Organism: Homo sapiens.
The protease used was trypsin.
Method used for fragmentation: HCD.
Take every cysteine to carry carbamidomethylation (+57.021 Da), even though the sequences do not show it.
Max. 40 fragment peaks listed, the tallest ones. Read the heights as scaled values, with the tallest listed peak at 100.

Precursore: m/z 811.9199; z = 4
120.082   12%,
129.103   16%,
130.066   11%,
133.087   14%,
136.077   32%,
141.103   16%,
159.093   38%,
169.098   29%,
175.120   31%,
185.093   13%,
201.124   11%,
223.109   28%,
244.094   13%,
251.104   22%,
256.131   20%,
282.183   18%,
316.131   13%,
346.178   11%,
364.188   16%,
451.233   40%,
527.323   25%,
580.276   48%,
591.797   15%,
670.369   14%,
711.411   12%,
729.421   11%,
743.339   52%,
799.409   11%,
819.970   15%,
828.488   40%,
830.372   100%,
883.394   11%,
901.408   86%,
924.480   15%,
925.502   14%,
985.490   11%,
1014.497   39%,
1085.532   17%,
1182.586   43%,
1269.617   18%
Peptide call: KDLGLTTVWEDQLSYLLSPALASYEFER
Reliability: 0.90
Other possibilities: none close
Formula: C149H226N34O47
Monoisotopic mass: 3243.6340 Da
Share of listed intensity explained: 88%
Bond coverage: 13 of 27
Labelled peaks:
120.082   12% (imm F),
129.103   16% (?),
130.066   11% (?),
133.087   14% (?),
136.077   32% (imm Y),
141.103   16% (int. PA-28),
159.093   38% (imm W),
169.098   29% (int. PA),
175.120   31% (y1),
185.093   13% (int. SP),
201.124   11% (int. TV),
223.109   28% (int. SY-28),
244.094   13% (int. DQ),
251.104   22% (int. SY),
256.131   20% (int. SPA),
282.183   18% (int. PAL),
316.131   13% (int. WE),
346.178   11% (int. LSY-18),
364.188   16% (int. LSY),
451.233   40% (y3),
527.323   25% (b5),
580.276   48% (y4),
591.797   15% (y10^2+),
670.369   14% (?),
711.411   12% (b7-18),
729.421   11% (b7),
743.339   52% (y5),
799.409   11% (?),
819.970   15% (?),
828.488   40% (b8),
830.372   100% (y6),
883.394   11% (y7-18),
901.408   86% (y7),
924.480   15% (?),
925.502   14% (?),
985.490   11% (?),
1014.497   39% (y8),
1085.532   17% (y9),
1182.586   43% (y10),
1269.617   18% (y11)